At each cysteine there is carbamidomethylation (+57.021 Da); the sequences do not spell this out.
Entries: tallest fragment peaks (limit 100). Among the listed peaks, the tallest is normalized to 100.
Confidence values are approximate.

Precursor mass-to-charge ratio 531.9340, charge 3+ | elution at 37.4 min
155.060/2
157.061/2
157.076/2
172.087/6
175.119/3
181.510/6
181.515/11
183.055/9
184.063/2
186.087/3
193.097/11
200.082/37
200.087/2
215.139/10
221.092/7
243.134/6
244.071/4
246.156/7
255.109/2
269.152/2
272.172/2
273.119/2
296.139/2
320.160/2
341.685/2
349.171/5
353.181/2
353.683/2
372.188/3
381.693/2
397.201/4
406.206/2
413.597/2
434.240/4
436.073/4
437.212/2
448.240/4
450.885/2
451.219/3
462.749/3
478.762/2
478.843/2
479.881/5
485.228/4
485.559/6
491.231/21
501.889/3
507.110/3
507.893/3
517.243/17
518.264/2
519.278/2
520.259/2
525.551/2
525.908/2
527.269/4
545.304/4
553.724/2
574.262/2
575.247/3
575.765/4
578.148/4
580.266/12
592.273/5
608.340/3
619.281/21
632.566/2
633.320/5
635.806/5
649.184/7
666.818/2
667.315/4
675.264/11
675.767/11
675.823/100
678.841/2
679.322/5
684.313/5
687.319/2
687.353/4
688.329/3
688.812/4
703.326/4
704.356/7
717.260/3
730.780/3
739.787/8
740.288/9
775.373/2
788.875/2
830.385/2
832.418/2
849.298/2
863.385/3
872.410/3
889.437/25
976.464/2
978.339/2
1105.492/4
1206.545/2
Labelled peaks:
* 889.437 = y(9)
* 193.097 = a(2)
* 704.356 = y(7)
* 221.092 = b(2)
* 349.171 = y(3)
* 592.273 = b(6)
* 633.320 = y(6)
* 687.353 = y(14)(2+)
* 448.240 = y(4)
* 575.247 = b(6)-17
* 688.329 = b(7)-17
* 519.278 = y(5)
* 832.418 = y(8)
* 320.160 = b(3)
* 678.841 = y(14)-17(2+)
* 574.262 = b(6)-18
Match: GYVGNTIGQANAVSDK
Reliability: 99%
Molecular formula: C67H108N20O25; Error: +0.5 ppm; Explained intensity: 15%; Bonds covered: 10 of 15; From protein: Thylakoid lumenal 17.4 kDa protein, chloroplastic (CHLRE_09g404000v5, A0A2K3DCL9); Protein positions: 72-87; Organism: Chlamydomonas reinhardtii; Observed mass: 1592.780 Da

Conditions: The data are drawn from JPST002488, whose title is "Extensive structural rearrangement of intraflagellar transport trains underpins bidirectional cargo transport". The sample analysed here came from Chlamydomonas reinhardtii. Recorded for this sample: strain: CC-4422 (dhc1b-3, mt+); genotype: dhc1b-3 temperature-sensitive dynein-2 heavy chain mutant; material: cilia; treatment: 34 °C for 10 hours, in situ DSSO cross-linking; medium: Tris-acetate-phosphate (TAP); extract: DSSO cross-linked peptides, size exclusion chromatography fraction; fraction: SEC B12. Proteolytic enzyme: trypsin. Tandem mass spectra were obtained on Orbitrap Eclipse.